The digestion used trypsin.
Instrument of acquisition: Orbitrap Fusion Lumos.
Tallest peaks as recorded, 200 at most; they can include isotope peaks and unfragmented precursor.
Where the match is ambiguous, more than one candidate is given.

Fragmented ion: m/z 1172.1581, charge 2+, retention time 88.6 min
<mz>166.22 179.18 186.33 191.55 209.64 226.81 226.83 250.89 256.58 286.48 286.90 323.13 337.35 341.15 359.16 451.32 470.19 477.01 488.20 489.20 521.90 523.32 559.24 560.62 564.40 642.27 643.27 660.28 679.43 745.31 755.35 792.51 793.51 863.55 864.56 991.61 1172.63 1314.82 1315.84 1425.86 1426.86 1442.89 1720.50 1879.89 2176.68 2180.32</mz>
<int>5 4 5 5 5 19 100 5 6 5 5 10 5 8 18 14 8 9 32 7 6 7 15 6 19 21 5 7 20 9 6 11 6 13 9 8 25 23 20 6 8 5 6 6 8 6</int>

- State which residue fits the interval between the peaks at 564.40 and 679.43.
  The step is 115.03; aspartate (D) has residue mass 115.03 and matches it.

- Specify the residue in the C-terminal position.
  Lysine (K)

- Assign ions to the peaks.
  451.32 [y1+] | 564.40 [y2+] | 679.43 [y3+] | 792.51 [y4+] | 863.55 [y5+] | 991.61 [y6+] | 1314.82 [y9+] | 1442.89 [y10+] | 359.16 [b3+] | 488.20 [b4+] | 559.24 [b5+] | 660.28 [b6+] | 1425.86 [y10-NH3+] | 341.15 [b3-H2O+] | 470.19 [b4-H2O+] | 642.27 [b6-H2O+] | 755.35 [b7-H2O+] | 523.32 [internal-PLLQA] | 489.20 [b4+ isotope] | 643.27 [b6-H2O+ isotope] | 793.51 [y4+ isotope] | 864.56 [y5+ isotope] | 1315.84 [y9+ isotope] | 1426.86 [y10-NH3+ isotope]

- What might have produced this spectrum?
  (+42.01)-STQEATLQQPLLQAIDLK(+304.21)
Reliability: 99%

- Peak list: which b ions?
  b3, b4, b5 and b6.